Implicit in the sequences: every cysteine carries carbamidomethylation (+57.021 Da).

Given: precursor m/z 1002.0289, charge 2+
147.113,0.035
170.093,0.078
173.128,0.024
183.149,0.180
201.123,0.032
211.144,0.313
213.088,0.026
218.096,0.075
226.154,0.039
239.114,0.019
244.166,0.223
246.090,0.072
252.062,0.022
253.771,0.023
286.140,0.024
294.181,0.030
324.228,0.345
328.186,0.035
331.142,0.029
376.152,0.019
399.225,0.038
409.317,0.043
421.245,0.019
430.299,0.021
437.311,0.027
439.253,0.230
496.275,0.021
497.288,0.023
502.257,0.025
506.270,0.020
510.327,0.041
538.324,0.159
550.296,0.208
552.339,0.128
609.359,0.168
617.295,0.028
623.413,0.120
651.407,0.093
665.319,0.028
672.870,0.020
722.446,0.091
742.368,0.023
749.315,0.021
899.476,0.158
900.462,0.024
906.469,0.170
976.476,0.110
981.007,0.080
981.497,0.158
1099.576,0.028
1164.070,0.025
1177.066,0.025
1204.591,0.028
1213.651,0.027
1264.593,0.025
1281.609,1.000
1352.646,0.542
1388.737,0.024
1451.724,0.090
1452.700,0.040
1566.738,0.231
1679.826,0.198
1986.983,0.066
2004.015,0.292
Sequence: LPIIDVAPYDLQDGAQFK
Probability: 0.99
Could also be: none found
Mods: none
Precursor mass error: +1.0 ppm
Organism: Nematostella vectensis
Measured neutral mass: 2002.043 Da
Order not shown by the fragments: L1-P2, P8-D10, L11-Q12, G14-Q16
Fragment assignments: [(147.113, "y1"), (183.149, "a2"), (211.144, "b2"), (286.140, "DVA internal"), (294.181, "y2"), (324.228, "b3"), (328.186, "IDV internal"), (376.152, "PYD internal"), (399.225, "IDVA internal"), (409.317, "a4"), (437.311, "b4"), (439.253, "PIID internal"), (538.324, "PIIDV internal"), (550.296, "y5"), (552.339, "b5"), (609.359, "PIIDVA internal"), (617.295, "PYDLQ internal"), (623.413, "a6"), (651.407, "b6"), (665.319, "y6"), (722.446, "b7"), (906.469, "y8"), (1264.593, "y11-17"), (1281.609, "y11"), (1352.646, "y12"), (1451.724, "y13"), (1566.738, "y14"), (1679.826, "y15")]

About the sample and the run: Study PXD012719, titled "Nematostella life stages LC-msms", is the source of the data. The sample was taken from Nematostella vectensis. The enzyme used for digestion was trypsin. The instrument used was Q Exactive. Where isotope peaks gave a fragment's charge, it was converted to its singly charged m/z.